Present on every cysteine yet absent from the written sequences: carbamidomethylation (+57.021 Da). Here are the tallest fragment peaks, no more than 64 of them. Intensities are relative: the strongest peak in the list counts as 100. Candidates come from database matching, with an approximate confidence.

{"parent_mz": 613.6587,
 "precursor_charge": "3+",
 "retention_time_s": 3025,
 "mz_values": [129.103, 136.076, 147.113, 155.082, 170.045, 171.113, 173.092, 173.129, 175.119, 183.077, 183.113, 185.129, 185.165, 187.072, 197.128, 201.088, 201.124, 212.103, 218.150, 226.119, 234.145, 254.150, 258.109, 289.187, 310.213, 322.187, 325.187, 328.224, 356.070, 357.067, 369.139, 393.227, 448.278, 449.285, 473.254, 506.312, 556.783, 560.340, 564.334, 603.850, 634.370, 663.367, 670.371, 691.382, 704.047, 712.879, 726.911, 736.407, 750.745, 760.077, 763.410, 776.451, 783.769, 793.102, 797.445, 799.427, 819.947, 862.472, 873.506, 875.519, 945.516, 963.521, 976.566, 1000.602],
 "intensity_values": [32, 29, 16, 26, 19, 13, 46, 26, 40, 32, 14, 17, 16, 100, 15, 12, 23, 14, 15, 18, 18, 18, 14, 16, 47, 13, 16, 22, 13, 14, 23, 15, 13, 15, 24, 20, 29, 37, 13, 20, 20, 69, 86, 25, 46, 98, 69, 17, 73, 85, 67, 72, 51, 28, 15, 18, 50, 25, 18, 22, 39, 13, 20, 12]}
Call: EAGEIDPTEVLSGPLRR [high]
Mods: none
Molecular formula: C78H131N23O28
Theoretical neutral mass: 1837.9534 Da
Error: +0.5 ppm
Bonds covered: 7 of 16
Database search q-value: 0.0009
Protein match: Cupin type-2 domain-containing protein (FRAAL4643, Q0RGV1)
Location: 140-156
Organism: Frankia alni
Precursor neutral mass: 1837.954 Da
Peak assignments: 173.092 a2 | 175.119 y1 | 183.077 b2-H2O | 201.088 b2 | 258.109 b3 | 369.139 b4-H2O | 449.285 y8++ | 564.334 y10++ | 603.850 y11-H2O++ | 670.371 y12++ | 726.911 y13++ | 819.947 y15++
Probable co-eluting peptide: IAHALGAEVTVLSQTLSK [z=3] - 147.113 y1 | 185.129 b2 | 234.145 y2 | 322.187 b3 | 393.227 b4 | 448.278 y4 | 506.312 b5 | 634.370 b7 | 663.367 y6 | 763.410 b8 | 776.451 y7 | 875.519 y8 | 963.521 b10 | 976.566 y9

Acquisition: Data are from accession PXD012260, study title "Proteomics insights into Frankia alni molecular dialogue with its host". Source organism: Frankia alni ACN14a. Sample details: strain: ACN14a. The peptides result from digestion with trypsin. Spectrometer: Q Exactive.